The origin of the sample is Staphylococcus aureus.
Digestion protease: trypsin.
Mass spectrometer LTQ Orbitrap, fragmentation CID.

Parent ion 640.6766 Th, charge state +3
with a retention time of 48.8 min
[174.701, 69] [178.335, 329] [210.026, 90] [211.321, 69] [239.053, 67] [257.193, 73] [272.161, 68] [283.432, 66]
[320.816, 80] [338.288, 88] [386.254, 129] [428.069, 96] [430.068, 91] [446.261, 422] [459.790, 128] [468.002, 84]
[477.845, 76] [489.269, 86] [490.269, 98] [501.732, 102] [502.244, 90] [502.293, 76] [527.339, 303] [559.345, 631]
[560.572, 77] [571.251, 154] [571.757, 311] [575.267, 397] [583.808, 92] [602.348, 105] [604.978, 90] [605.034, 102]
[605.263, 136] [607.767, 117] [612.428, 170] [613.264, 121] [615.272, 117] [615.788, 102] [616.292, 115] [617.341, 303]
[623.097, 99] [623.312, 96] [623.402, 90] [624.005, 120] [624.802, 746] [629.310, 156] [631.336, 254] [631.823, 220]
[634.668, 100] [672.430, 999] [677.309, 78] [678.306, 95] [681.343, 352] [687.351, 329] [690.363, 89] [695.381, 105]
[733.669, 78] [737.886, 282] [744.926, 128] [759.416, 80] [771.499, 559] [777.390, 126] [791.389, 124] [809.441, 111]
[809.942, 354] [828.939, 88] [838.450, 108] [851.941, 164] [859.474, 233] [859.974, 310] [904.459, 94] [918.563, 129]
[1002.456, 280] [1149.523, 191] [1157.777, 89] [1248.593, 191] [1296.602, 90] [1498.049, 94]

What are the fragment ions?
446.261  y4
559.345  y5
672.430  y6
771.499  y7
386.254  y7^2
918.563  y8
459.790  y8^2
617.341  y11^2
695.381  y13^2
759.416  y14^2
809.942  y15^2
859.474  y16^2
687.351  b7
1002.456  b10
1149.523  b11
1248.593  b12
571.251  b6-NH3
634.668  p-H2O^3
489.269  int(EFVI)
859.974  y16^2 13C

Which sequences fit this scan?
1) AMVTQGVADEFVIIDIAK - 99%